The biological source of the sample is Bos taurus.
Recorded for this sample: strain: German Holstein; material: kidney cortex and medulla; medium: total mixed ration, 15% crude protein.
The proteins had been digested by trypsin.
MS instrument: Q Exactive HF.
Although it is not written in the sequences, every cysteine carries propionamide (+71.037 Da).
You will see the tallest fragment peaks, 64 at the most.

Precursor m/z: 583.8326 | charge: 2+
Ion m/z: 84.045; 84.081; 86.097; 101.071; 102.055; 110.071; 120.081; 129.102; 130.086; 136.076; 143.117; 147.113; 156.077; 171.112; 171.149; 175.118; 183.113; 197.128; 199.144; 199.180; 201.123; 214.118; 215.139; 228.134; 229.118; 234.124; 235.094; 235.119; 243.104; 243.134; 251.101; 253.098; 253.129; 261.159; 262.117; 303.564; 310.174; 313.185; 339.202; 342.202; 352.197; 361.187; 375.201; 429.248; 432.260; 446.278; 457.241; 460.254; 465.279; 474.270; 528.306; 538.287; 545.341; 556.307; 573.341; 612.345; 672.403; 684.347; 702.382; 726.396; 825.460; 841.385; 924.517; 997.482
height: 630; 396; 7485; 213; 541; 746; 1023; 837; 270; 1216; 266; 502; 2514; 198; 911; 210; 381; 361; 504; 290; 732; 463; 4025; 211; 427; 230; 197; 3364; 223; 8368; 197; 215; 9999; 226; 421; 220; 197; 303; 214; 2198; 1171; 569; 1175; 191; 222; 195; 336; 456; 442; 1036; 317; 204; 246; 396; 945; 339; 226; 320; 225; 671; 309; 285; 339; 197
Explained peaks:
156.077  y(1)
253.129  y(2)
352.197  y(3)
465.279  y(4)
612.345  y(5)
726.396  y(6)
825.460  y(7)
243.134  b(2)
342.202  b(3)
702.382  b(6)
235.119  y(2)-H2O
538.287  b(5)-NH3
215.139  a(2)
171.149  int(VV-CO)
197.128  int(VP)
199.144  int(VV)
201.123  int(EV-CO)
214.118  int(VN)
229.118  int(EV)
234.124  int(NF-CO)
261.159  int(FL)
262.117  int(NF)
313.185  int(VVN)
361.187  int(VNF)
375.201  int(NFL)
460.254  int(VVNF)
474.270  int(VNFL)
84.045  immonium E-H2O
86.097  immonium L/I
102.055  immonium E
110.071  immonium H
120.081  immonium F
First choice: IEVVNFLVPH, near certain
Mods: none; Precursor mass error: +0.9 ppm; Backbone bonds with an ion: 8 of 9; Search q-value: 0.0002; Protein: Erlin-2 (ERLIN2, Q1RMU4); Species: Bos taurus